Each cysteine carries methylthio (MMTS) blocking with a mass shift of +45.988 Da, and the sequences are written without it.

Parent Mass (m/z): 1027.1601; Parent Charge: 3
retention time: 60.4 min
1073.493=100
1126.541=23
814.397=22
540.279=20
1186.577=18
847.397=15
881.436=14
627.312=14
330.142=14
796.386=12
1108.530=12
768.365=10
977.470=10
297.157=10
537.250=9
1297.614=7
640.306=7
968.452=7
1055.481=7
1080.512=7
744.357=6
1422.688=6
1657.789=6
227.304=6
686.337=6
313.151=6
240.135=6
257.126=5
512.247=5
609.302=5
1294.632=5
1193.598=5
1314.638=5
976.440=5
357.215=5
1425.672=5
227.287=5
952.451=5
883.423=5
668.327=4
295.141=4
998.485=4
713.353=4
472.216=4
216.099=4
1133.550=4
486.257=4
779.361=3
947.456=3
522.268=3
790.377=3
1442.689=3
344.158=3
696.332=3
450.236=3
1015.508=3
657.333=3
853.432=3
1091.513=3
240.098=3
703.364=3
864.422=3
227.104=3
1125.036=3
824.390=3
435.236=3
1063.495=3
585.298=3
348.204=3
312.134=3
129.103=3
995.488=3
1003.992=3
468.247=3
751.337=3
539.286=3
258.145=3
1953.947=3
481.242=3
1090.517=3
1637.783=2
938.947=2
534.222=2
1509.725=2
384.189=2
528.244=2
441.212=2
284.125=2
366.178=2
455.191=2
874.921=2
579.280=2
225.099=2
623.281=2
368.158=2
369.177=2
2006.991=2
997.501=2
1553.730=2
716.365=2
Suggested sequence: EKVEAEQPSQPAQSQQQLPEGYSPIHSS (prob. 99%)
Elemental formula: C131H203N37O49; Calculated mass: 3078.4530 Da; Precursor mass error: +1.8 ppm; Cleavages seen: 20 of 27; Organism: Arabidopsis thaliana; Observed mass: 3078.458 Da; Specificity: one end was not made by the enzyme; Residues whose order the peaks leave open: E1-K2, A5-E6, P8-S9, P11-A12, P24-I25, H26-S28
Assigned peaks:
1073.493 → y10
1126.541 → b10
814.397 → b7
540.279 → y5
1186.577 → y11
847.397 → y8
627.312 → y6
330.142 → y3
796.386 → b7-H2O
1108.530 → b10-H2O
977.470 → y18++
297.157 → int. QPA
537.250 → y10++
1297.614 → y24++
640.306 → int. PAQSQQ
1055.481 → y10-H2O
1422.688 → b13
1657.789 → y15
686.337 → b6
313.151 → int. QPS
240.135 → b2-H2O
257.126 → int. QQ
512.247 → int. PAQSQ
609.302 → y6-H2O
1294.632 → b12
1314.638 → y12
976.440 → y9
357.215 → b3
1425.672 → y13-NH3
883.423 → b16++
668.327 → b6-H2O
295.141 → int. QPS-H2O
998.485 → b9
472.216 → int. QSQQ
216.099 → int. SQ
1133.550 → y21++
486.257 → b4
947.456 → b17++
522.268 → y5-H2O
790.377 → y7
1442.689 → y13
344.158 → int. QSQ
227.104 → int. PE
1125.036 → y21-NH3++
435.236 → int. SPIH
348.204 → int. PIH
312.134 → y3-H2O
995.488 → b18-NH3++
1003.992 → b18++
468.247 → b4-H2O
539.286 → b5-H2O
258.145 → b2
1953.947 → y18
481.242 → int. PSQPA
1637.783 → b15
938.947 → b17-NH3++
534.222 → int. PEGYS
1509.725 → b14
384.189 → int. SQPA
528.244 → y10-H2O++
441.212 → int. QPSQ
284.125 → int. PEG
225.099 → int. HS
2006.991 → b18
1553.730 → y14-NH3

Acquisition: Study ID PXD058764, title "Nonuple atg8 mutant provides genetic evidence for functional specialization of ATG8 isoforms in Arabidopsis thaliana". Species sampled: Arabidopsis thaliana. Conditions of this sample: strain: Col-0; material: seedlings, 7-day-old; extract: streptavidin pull-down of biotinylated proteins, on-bead trypsin digest. Proteins were subjected to digestion with trypsin. MS instrument: Orbitrap Exploris 480 | fragmentation: HCD.